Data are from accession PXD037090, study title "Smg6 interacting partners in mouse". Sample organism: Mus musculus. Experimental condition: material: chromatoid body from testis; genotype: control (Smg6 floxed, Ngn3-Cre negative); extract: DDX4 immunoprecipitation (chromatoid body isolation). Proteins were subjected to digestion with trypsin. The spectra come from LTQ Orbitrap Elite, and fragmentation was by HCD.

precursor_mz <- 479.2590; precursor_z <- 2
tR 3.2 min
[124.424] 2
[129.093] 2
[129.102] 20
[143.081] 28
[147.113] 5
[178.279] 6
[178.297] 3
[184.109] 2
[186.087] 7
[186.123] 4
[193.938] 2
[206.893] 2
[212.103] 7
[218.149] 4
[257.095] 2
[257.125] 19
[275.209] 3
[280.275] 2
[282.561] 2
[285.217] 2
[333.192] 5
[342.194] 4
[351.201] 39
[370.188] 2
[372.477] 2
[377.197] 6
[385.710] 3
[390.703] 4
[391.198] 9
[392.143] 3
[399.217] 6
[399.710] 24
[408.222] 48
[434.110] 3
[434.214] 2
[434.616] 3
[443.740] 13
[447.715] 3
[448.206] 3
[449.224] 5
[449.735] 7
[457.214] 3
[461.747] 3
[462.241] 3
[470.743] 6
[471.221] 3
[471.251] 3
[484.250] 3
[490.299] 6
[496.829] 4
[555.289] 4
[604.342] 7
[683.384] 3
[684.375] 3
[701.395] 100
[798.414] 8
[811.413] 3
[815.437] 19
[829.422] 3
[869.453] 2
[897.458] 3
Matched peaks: y1 +K (147.11), y2 +A (218.15), y5 +SGK (490.30), y6 +N (604.34), y7 +P (701.40), y7^2 (351.20), y8 +N (815.44), y8^2 (408.22), y9^2 +A (443.74), b2 +AA (143.08), b3 +N (257.13), b9 (811.41), y1-H2O (129.10), y7-H2O (683.38), y7-NH3 (684.38), y7-H2O^2 (342.19), y8-NH3 (798.41), y8-H2O^2 (399.22), y8-NH3^2 (399.71), y9-NH3 (869.45), precursor-NH3^2 (470.74), int NP-CO (184.11), int AN (186.09), int GK (186.12), int NP (212.10), int PNSGK (484.25), int PNSGKA (555.29)
Peptide matches:
1. AANPNSGKAK, 99%
Formula: C39H68N14O14
Monoisotopic mass: 956.5039 Da
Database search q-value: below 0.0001